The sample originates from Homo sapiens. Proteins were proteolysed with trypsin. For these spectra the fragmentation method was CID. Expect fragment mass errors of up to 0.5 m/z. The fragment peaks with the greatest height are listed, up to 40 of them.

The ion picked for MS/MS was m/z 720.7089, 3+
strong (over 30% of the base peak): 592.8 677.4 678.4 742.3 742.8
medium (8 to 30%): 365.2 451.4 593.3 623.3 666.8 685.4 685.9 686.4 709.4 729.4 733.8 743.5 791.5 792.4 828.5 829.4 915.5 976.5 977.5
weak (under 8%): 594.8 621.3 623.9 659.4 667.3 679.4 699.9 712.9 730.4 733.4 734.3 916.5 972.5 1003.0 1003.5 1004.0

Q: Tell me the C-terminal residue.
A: K (lysine).

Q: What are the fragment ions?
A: y1 +K[TMTpro] (451.4), y3 +PE (677.4), y4 +N (791.5), y6 +GQ (976.5), y8^2+ +PD (594.8), y9^2+ +G (623.3), y10^2+ +S (666.8), b4 (729.4), b4^2+ (365.2), b5 +V (828.5), b6 +S (915.5), b7 +G (972.5), b9^2+ +PD (592.8), b10^2+ +G (621.3), b11^2+ +Q (685.4), b12^2+ +N (742.8), y3-H2O (659.4), b12-H2O^2+ (733.4), y3 iso1 (678.4), b4 iso1 (730.4), y4 iso1 (792.4), b5 iso1 (829.4), b6 iso1 (916.5), y6 iso1 (977.5)

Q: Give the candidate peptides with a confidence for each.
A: [TMTpro]-ETGHVSGPDGQNPEK[TMTpro]
Assignment confidence: 99%

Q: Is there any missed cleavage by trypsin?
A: Count: 0.

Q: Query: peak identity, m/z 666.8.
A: For m/z 666.8, the assignment is y10^2+: the last 10 residues (SGPDGQNPEK), charge 2+.